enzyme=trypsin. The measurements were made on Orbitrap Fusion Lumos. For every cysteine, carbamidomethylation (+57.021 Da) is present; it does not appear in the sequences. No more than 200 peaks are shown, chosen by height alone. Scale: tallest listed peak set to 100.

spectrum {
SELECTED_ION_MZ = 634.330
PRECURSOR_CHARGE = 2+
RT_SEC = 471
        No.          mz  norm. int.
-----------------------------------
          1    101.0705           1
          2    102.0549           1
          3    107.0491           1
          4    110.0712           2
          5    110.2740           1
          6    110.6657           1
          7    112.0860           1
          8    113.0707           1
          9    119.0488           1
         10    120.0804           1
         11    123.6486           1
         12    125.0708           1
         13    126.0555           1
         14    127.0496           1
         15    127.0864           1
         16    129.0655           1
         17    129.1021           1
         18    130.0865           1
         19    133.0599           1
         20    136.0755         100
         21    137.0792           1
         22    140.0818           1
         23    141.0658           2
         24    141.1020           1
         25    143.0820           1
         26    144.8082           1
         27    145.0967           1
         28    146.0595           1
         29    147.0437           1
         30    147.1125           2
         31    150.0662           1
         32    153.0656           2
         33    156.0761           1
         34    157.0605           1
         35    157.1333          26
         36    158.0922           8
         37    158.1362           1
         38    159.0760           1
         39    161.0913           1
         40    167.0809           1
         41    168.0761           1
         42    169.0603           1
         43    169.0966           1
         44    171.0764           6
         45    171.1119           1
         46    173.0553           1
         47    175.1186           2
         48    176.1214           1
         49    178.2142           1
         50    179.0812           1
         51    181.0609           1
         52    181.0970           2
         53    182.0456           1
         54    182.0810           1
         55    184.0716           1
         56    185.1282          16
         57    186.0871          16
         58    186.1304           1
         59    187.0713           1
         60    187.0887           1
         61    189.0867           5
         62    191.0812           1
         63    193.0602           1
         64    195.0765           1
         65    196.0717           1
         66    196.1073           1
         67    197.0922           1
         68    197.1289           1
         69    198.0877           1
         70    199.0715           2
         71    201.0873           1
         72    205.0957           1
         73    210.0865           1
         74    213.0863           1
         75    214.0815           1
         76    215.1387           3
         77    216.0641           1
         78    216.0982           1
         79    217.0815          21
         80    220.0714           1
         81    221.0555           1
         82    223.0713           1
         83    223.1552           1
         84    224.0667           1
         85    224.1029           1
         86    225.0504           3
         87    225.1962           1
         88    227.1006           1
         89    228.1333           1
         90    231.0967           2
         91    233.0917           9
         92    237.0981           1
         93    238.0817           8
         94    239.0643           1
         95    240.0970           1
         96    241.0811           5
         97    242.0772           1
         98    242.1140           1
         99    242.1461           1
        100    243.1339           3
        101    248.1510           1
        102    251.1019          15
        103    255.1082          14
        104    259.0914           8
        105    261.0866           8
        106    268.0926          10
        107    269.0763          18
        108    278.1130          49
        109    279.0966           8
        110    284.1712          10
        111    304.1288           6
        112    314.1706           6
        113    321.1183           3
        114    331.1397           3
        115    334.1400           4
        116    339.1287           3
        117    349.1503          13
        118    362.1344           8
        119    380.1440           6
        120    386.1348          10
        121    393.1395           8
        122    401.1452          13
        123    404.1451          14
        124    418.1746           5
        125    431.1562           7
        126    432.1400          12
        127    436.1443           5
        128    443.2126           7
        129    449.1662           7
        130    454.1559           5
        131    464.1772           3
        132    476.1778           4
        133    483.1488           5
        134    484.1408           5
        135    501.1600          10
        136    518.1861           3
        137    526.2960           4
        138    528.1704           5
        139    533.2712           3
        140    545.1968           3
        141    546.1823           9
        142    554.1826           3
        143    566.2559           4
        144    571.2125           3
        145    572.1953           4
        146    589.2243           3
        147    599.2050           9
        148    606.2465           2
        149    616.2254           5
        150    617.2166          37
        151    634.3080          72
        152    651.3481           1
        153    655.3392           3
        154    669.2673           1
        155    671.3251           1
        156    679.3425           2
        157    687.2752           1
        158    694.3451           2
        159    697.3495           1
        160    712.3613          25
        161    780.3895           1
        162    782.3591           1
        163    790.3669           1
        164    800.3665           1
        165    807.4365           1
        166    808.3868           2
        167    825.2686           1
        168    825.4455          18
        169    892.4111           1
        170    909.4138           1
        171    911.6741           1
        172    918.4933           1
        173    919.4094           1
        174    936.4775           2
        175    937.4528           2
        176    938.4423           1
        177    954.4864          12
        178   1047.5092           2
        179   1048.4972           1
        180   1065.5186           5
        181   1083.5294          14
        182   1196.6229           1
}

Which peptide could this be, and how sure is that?
ALEELGEELHK - 99%

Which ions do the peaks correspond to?
- E immonium, 102.0549
- H immonium, 110.0712
- y_1-H2O, 129.1021
- y_1-NH3, 130.0865
- y_1, 147.1125
- a_2, 157.1333
- a_2 isotope, 158.1362
- b_2, 185.1282
- b_2 isotope, 186.1304
- y_2, 284.1712
- b_3, 314.1706
- b_4, 443.2126
- y_4, 526.2960
- y_5, 655.3392
- y_6-H2O, 694.3451
- y_6, 712.3613
- y_7-H2O, 807.4365
- y_7, 825.4455
- y_8-H2O, 936.4775
- y_8-NH3, 937.4528
- y_8, 954.4864
- y_9-H2O, 1065.5186
- y_9, 1083.5294
- y_10, 1196.6229

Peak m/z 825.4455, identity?
The identity of the m/z 825.4455 peak is y_7: the last 7 residues (LGEELHK), charge 1+.

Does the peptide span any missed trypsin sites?
The peptide contains none.